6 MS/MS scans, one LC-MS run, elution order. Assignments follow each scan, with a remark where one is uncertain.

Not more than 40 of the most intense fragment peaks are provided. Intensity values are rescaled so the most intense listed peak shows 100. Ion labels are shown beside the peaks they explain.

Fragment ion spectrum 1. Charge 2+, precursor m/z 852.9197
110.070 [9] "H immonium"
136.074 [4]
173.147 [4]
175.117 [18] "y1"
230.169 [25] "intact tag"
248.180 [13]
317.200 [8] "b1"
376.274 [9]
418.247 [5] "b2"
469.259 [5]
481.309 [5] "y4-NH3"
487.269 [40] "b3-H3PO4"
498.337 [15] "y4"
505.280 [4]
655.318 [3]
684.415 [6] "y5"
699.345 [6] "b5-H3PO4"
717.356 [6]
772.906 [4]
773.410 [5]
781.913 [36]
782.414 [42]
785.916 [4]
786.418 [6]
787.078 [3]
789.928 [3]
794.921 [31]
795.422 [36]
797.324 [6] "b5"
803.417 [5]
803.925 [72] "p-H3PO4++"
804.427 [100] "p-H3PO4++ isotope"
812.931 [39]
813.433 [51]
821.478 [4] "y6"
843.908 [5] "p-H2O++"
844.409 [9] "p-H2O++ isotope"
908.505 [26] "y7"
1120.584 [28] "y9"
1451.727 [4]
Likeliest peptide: (tmt)-STS(ph)PDSHWPLLR
P(correct): 99%
Mods: a TMT 6/10/11-plex tag on the N-terminus and phosphorylation on S3 | Elemental formula: C70[13C]4H115N19[15N]O24P | Organism: Danio rerio

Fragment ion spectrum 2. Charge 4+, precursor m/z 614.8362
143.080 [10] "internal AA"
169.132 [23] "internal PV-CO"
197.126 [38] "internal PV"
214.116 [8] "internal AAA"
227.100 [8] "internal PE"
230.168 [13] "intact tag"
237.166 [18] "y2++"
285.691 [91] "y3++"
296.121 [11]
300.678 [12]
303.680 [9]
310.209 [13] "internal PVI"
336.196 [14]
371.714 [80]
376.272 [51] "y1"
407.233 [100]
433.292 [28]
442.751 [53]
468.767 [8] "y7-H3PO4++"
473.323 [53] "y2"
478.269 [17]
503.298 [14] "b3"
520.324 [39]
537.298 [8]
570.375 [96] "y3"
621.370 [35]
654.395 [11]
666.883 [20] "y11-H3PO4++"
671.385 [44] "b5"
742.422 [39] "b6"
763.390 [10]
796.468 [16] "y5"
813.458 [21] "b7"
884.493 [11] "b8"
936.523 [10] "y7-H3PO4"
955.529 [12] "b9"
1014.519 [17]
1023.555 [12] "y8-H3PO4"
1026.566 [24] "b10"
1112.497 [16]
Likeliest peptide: (tmt)-VSSPAAAAAAPVISAS(ph)PEPPK(tmt)
P(correct): 95%
Mods: a TMT 6/10/11-plex tag on the N-terminus, phosphorylation on S16 and a TMT 6/10/11-plex tag on K21 | Elemental formula: C101[13C]8H181N24[15N]2O35P | Organism: Danio rerio

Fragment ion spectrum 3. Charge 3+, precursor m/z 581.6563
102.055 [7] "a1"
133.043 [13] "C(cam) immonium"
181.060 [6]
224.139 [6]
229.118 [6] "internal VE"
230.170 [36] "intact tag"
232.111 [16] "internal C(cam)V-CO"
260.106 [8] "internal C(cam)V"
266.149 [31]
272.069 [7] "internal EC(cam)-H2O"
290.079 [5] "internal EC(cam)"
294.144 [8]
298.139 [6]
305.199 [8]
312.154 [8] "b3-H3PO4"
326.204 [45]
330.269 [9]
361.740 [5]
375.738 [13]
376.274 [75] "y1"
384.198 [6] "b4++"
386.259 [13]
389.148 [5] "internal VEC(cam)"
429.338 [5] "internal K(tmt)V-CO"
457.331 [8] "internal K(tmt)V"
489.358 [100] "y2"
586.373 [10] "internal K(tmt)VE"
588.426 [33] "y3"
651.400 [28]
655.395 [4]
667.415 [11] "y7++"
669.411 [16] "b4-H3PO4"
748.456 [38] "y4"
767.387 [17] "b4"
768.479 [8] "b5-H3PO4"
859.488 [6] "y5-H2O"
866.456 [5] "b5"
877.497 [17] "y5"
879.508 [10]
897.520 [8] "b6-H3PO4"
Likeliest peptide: (ac)-SS(ph)IK(tmt)VEC(cam)VIK(tmt)
P(correct): 60%
Could also be: (ac)-S(ph)SIK(tmt)VEC(cam)VIK(tmt) [40%]
The site of the modification is ambiguous.
Organism: Danio rerio

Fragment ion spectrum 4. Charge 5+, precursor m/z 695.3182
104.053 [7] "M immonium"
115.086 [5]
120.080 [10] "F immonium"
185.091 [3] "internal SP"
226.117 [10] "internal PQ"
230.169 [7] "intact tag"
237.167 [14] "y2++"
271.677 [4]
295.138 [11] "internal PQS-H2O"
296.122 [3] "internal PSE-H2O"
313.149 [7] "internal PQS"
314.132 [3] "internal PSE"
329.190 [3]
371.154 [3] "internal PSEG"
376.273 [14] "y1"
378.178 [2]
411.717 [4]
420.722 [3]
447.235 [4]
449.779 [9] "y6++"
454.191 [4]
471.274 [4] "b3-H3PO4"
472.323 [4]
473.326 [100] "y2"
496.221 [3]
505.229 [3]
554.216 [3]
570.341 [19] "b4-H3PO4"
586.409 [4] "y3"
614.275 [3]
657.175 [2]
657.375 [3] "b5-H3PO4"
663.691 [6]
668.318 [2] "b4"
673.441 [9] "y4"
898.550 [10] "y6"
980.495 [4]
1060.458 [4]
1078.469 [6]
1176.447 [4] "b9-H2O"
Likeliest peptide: (tmt)-TAS(ph)VSS(ph)NASPSEGTAAMGNFGC(cam)TPQSLPK(tmt)
P(correct): 70%
Could also be: (tmt)-T(ph)ASVSS(ph)NASPSEGTAAMGNFGC(cam)TPQSLPK(tmt) [20%]; none of these [10%]
The site of the modification is ambiguous.
Organism: Danio rerio

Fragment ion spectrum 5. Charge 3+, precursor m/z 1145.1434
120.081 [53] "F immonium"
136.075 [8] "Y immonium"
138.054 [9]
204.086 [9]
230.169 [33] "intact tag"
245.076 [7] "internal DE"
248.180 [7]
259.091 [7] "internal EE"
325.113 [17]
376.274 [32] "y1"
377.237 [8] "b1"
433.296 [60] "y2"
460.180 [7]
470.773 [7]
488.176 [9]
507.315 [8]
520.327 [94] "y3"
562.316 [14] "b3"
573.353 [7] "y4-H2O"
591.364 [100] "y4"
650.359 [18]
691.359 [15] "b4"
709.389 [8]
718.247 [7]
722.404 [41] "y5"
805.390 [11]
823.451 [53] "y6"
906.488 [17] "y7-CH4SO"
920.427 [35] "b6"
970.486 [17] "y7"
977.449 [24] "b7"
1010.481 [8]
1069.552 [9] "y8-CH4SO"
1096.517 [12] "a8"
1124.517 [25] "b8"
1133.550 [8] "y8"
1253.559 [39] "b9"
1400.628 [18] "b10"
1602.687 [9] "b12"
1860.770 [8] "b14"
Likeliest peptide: (tmt)-FGQENDGFEFSDEETS(ph)GDYM(ox)TMASGK(tmt)
P(correct): 70%
Could also be: (tmt)-FGQENDGFEFSDEET(ph)SGDYM(ox)TMASGK(tmt) [25%]
The site of the modification is ambiguous.
Organism: Danio rerio

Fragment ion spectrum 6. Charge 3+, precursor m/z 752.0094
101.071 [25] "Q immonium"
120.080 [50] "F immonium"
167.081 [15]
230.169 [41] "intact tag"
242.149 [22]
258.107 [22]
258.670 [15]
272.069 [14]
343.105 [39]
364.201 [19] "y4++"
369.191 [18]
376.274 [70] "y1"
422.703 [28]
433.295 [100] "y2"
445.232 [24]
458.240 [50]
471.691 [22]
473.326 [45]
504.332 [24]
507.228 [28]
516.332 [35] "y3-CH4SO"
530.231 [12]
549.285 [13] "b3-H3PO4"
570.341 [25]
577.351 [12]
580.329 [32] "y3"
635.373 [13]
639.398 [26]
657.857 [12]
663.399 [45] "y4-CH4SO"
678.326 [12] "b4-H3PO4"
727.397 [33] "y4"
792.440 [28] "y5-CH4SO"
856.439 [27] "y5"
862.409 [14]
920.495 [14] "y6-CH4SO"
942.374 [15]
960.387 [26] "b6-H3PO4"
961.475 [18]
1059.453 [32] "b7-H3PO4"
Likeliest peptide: (tmt)-SYS(ph)ET(ph)TVLQEFM(ox)GK(tmt)
P(correct): 35%
Could also be: (tmt)-SYS(ph)ETT(ph)VLQEFM(ox)GK(tmt) [30%]; (tmt)-S(ph)YSET(ph)TVLQEFM(ox)GK(tmt) [10%]; (tmt)-SYSET(ph)T(ph)VLQEFM(ox)GK(tmt) [5%]
The site of the modification is ambiguous.
Organism: Danio rerio

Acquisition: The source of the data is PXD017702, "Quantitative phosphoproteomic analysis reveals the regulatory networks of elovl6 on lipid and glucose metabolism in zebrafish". The sample was sourced from Danio rerio. Sample details: material: liver; extract: IMAC phosphopeptide enrichment; tmt mix: wild type and elovl6 knockout livers. Peptides were produced with trypsin as the protease. Mass spectrometer Q Exactive Plus, fragmentation HCD.